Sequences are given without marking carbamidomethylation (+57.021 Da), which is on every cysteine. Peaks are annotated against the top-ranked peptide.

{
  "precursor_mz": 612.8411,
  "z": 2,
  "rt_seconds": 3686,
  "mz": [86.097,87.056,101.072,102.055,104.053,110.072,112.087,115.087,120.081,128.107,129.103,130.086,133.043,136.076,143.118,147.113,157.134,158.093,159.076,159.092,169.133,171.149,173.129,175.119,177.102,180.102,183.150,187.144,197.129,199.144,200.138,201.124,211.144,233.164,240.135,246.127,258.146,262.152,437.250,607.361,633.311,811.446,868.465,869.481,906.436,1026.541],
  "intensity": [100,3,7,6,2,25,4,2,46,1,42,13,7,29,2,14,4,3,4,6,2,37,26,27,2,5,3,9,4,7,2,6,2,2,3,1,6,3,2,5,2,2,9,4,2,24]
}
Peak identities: L/I immonium (86.10); F immonium (120.08); a2+ (171.15); Y immonium (136.08); y1+ (175.12); y10+ (1026.54); y8+ (868.47); b2+ (199.14); int. VGT (258.15); y5+ (607.36); R-NH3 immonium (112.09); b10-H2O+ (869.48); int. GT (159.08); y1-NH3+ (158.09); int. VGT-H2O (240.14); y7+ (811.45); y3+ (437.25)
Top candidate: VVGTGGFGIVYR
Assignment confidence: near certain
Mods: none
Formula: C57H89N15O15
Monoisotopic mass: 1223.6663 Da
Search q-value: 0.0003
Observed mass: 1223.668 Da

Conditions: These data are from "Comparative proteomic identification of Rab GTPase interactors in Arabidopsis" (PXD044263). Species of origin: Arabidopsis thaliana. Sample details: strain: Col-0; material: roots; treatment: naphthyl acetic acid; dose: 5 µM; time: 3 days after treatment (17 days growth); medium: 0.3x Murashige and Skoog, 1% sucrose, liquid; extract: anti-GFP co-immunoprecipitation of crosslinked microsomes. Digestion: trypsin. The instrument in this experiment was Q Exactive.